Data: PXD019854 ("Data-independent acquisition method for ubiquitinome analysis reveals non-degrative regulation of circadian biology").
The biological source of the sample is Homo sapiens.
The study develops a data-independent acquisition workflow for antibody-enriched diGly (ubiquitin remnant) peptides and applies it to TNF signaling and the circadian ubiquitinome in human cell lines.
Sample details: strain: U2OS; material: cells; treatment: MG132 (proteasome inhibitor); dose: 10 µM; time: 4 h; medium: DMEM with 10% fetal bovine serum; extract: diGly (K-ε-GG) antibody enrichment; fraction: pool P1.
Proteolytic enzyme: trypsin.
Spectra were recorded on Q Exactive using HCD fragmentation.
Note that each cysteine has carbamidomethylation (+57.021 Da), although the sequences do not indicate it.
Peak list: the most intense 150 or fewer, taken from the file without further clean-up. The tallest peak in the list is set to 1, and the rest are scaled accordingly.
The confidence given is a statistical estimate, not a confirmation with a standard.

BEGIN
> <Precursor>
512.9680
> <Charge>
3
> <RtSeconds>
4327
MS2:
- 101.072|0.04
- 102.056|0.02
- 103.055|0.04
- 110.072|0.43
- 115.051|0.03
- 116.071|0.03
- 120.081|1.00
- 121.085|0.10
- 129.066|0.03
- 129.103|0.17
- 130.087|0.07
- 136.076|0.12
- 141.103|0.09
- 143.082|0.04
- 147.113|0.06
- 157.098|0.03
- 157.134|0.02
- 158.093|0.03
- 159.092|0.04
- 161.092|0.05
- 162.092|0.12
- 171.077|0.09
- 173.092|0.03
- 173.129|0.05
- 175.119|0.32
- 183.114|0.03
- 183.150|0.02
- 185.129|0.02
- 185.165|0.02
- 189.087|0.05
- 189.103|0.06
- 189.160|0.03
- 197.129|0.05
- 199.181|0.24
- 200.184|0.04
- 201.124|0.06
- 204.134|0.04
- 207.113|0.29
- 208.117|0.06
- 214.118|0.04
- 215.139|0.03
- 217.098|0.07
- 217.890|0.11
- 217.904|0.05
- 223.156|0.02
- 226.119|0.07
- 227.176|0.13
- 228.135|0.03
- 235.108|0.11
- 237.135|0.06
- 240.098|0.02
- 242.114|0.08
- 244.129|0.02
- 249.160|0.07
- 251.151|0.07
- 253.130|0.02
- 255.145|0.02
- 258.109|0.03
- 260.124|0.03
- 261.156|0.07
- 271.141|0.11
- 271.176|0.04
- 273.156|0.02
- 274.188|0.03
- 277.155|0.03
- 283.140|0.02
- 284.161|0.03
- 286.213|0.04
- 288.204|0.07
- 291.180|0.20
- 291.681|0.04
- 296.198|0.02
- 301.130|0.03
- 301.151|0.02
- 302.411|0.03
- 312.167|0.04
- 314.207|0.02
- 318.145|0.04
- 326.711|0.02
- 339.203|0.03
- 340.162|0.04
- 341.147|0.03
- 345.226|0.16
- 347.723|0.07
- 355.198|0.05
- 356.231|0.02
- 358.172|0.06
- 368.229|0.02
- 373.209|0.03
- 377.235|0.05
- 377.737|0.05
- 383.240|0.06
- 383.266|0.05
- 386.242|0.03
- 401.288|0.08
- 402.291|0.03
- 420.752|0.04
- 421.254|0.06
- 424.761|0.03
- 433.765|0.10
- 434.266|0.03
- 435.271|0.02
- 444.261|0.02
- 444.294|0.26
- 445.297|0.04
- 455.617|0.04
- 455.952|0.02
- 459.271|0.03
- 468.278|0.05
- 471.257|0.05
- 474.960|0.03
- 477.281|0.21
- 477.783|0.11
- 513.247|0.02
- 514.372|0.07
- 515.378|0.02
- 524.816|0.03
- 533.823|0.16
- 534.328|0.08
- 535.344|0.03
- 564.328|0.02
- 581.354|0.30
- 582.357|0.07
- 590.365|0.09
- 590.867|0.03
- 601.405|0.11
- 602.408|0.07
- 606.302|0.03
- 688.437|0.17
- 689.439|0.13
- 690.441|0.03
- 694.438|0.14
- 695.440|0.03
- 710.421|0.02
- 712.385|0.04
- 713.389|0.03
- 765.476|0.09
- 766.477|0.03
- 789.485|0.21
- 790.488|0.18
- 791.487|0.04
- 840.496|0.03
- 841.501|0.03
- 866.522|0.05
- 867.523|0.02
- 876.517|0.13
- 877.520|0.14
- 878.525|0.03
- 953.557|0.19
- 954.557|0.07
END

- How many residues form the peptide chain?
  13 residues in total.

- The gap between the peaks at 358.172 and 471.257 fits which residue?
  The step is 113.085; leucine or isoleucine (L/I) has residue mass 113.084 and matches it.

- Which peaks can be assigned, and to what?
  175.12 (y1 +R); 274.19 (y2 +V); 345.23 (y3 +A); 444.29 (y4 +V); 581.35 (y5 +H); 291.18 (y5++); 694.44 (y6 +L); 347.72 (y6++); 765.48 (y7 +A); 383.24 (y7++); 866.52 (y8 +T); 433.77 (y8++); 953.56 (y9 +S); 477.28 (y9++); 533.82 (y10++ +L); 590.37 (y11++ +L); 358.17 (b2 +DK[GG]); 471.26 (b3 +L); 158.09 (y1-NH3); 564.33 (y5-NH3); 424.76 (y8-H2O++); 468.28 (y9-H2O++); 524.82 (y10-H2O++); 340.16 (b2-H2O); 341.15 (b2-NH3); 171.08 (b2-NH3++); 284.16 (b4-NH3++); 242.11 (int. STA-H2O); 260.12 (int. STA); 296.20 (int. LLS-H2O); 314.21 (int. LLS); 373.21 (int. LSTA); 421.25 (int. ALHV); 110.07 (imm. H); 291.68 (y5++ isotope); 434.27 (y8++ isotope); 445.30 (y4 isotope); 477.78 (y9++ isotope); 534.33 (y10++ isotope); 582.36 (y5 isotope); 590.87 (y11++ isotope); 695.44 (y6 isotope); 766.48 (y7 isotope); 867.52 (y8 isotope); 954.56 (y9 isotope)

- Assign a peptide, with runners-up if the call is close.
  DK[GG]LLSTALHVAVR (99%)

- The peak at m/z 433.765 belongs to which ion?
  Ion: y8++. m/z: 433.765. Corresponds to the last 8 residues (TALHVAVR), charge 2+.

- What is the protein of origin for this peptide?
  Ankyrin repeat domain-containing protein 1 (ANKRD1, Q15327), residues 216 to 228.

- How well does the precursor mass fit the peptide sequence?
  Taking 512.9667 as the calculated m/z, the error equals +2.5 ppm.

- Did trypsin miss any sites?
  No missed sites.